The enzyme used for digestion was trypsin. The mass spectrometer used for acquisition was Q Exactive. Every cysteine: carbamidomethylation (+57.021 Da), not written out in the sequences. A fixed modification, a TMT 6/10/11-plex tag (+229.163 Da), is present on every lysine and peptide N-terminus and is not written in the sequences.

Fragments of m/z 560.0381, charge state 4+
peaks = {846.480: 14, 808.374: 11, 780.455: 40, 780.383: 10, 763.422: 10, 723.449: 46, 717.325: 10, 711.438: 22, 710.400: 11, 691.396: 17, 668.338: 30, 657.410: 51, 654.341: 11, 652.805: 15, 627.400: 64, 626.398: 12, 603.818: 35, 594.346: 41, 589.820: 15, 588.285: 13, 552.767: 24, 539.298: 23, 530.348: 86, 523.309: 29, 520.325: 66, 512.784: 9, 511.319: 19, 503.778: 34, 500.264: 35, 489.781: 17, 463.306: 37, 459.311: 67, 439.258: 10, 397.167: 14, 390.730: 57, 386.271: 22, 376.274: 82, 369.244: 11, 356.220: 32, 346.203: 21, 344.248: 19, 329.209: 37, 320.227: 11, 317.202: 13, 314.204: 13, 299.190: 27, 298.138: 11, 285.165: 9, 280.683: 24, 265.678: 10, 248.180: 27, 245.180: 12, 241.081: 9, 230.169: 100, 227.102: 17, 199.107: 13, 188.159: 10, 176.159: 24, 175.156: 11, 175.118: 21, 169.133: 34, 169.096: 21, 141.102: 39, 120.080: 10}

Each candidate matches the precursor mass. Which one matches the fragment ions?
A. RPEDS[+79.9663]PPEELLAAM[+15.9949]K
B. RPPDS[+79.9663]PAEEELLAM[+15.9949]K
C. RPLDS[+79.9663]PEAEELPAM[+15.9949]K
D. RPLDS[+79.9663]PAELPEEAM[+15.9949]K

Answer: C (RPLDS[+79.9663]PEAEELPAM[+15.9949]K). Matched b and y ions by option: 4 for A, 4 for B, 12 for C and 7 for D.

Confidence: 0.99
Peaks accounted for: intact tag (230.169), int PEA (298.138), y4-CH4SO^2 (314.204), y4^2 (346.203), b4^2 (356.220), y1 (376.274), b1 (386.271), b5-H3PO4^2 (390.730), b6-H3PO4^2 (439.258), y2-CH4SO (459.311), b7-H3PO4^2 (503.778), y2 (523.309), y3-CH4SO (530.348), b8-H3PO4^2 (539.298), b7^2 (552.767), b8^2 (588.285), y3 (594.346), b9-H3PO4^2 (603.818), y4-CH4SO (627.400), b9^2 (652.805), b10-H3PO4^2 (668.338), y4 (691.396), b4 (711.438), b10^2 (717.325), b5-H3PO4 (780.455)